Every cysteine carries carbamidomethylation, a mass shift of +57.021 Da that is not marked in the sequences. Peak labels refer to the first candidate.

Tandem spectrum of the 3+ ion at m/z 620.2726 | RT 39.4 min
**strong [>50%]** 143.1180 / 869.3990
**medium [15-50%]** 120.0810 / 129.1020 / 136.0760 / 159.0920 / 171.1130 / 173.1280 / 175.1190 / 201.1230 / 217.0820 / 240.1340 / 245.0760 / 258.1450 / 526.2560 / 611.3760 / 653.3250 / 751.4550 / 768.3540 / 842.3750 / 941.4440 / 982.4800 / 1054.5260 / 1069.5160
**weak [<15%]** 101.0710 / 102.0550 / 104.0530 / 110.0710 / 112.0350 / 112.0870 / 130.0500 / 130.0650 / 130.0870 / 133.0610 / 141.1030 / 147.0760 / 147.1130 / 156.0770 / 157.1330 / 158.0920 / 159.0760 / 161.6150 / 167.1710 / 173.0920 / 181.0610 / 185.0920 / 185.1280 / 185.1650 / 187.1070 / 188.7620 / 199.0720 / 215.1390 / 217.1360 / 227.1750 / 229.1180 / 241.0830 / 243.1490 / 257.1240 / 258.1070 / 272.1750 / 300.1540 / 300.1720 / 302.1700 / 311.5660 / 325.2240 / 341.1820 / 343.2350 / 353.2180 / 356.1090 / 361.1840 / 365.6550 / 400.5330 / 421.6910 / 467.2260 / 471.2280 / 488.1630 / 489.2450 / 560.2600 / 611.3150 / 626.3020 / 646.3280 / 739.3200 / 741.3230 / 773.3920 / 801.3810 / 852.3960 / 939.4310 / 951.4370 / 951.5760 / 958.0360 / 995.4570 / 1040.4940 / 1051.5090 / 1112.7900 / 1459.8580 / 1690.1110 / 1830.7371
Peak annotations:
175.1190 → y1
361.1840 → y3
489.2450 → y4
626.3020 → y5
741.3230 → y6
842.3750 → y7
421.6910 → y7^2
941.4440 → y8
471.2280 → y8^2
1054.5260 → y9
245.0760 → b2
488.1630 → b4
158.0920 → y1-17
356.1090 → b3-18
217.0820 → a2
101.0710 → Q immonium
102.0550 → E immonium
104.0530 → M immonium
110.0710 → H immonium
112.0870 → R-17 immonium
159.0920 → W immonium
Best hit: DEENMWLVTDHQGER (prob. 99%)
Mods: none | Calculated monoisotopic mass: 1857.7952 Da | Precursor error: +0.4 ppm | Intensity explained: 22% | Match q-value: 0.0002 | Precursor neutral mass: 1857.796 Da

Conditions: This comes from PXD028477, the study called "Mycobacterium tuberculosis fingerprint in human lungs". Species listed for the study: Homo sapiens and Mycobacterium tuberculosis H37Rv. The sample: material: exhaled breath condensate; extract: total protein, trypsin digest. The proteins underwent trypsin digestion. The spectra were recorded on Q Exactive HF-X.